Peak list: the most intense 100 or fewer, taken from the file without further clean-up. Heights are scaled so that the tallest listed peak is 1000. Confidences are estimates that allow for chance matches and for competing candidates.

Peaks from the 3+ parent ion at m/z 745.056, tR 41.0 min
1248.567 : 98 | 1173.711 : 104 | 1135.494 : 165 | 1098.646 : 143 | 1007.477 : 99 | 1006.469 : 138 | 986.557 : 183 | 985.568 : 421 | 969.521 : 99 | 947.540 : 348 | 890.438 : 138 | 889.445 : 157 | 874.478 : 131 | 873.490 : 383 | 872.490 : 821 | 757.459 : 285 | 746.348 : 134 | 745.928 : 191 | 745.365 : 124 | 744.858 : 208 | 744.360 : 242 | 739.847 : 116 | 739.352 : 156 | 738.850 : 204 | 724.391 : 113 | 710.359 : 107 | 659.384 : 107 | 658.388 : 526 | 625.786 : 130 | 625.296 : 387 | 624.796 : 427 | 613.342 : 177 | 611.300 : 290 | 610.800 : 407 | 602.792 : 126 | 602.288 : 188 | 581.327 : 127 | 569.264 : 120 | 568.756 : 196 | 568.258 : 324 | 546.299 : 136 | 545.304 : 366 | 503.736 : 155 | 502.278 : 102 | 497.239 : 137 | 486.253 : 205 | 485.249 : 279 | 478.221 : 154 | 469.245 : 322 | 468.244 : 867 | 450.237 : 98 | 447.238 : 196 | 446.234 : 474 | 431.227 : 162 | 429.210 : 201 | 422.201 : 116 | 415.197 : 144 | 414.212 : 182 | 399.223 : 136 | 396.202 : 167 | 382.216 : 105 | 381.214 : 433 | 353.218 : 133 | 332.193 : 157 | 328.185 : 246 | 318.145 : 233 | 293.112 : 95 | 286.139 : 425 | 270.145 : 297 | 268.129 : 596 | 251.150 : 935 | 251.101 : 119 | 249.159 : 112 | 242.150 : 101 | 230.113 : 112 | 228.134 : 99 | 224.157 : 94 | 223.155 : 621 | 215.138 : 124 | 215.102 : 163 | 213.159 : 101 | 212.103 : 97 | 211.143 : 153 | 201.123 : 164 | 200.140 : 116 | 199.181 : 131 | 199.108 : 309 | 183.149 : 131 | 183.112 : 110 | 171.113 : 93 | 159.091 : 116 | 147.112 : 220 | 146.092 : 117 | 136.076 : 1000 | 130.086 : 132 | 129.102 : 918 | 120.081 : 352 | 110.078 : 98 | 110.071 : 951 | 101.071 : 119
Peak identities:
imm Y 136.08
imm H 110.07
b2 251.15
y1-H2O 129.10
y8 872.49
a2 223.16
y6 658.39
y4 446.23
b10^2 624.80
y9 985.57
b10^2 M+1 625.30
y8 M+1 873.49
y5 545.30
b9^2 568.26
y7 757.46
b4 485.25
int. IDV 328.19
y1 147.11
b12^2 738.85
y4-NH3 429.21
y4 M+1 447.24
b9^2 M+1 568.76
b3 414.21
b5 613.34
b3-H2O 396.20
b9 1135.49
y2-NH3 201.12
int. DV 215.10
y3 332.19
b12^2 M+1 739.35
b8^2 503.74
y10 1098.65
b8 1006.47
y1-NH3 130.09
b7^2 422.20
y2-H2O 200.14
b12^2 M+2 739.85
b6-H2O 710.36
int. VL 213.16
b8 M+1 1007.48
b10 1248.57
int. YE 293.11
a2 M+1 224.16
Suggested sequence: HLYAKDDYELIDVLVNNAK
Conf.: very high
Modifications: none | Chemical formula: C101H157N25O32 | Explained intensity: 55% | Bonds covered: 15 of 18 | Protein match: Superkiller complex protein 3 (SKIC3, Q6PGP7) | Position in protein: 1529-1547 | Order not shown by the fragments: H1-L2, N17-A18

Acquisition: Organism: Homo sapiens. Enzymatic digestion was performed using trypsin. Acquired on Orbitrap Exploris 240 with HCD.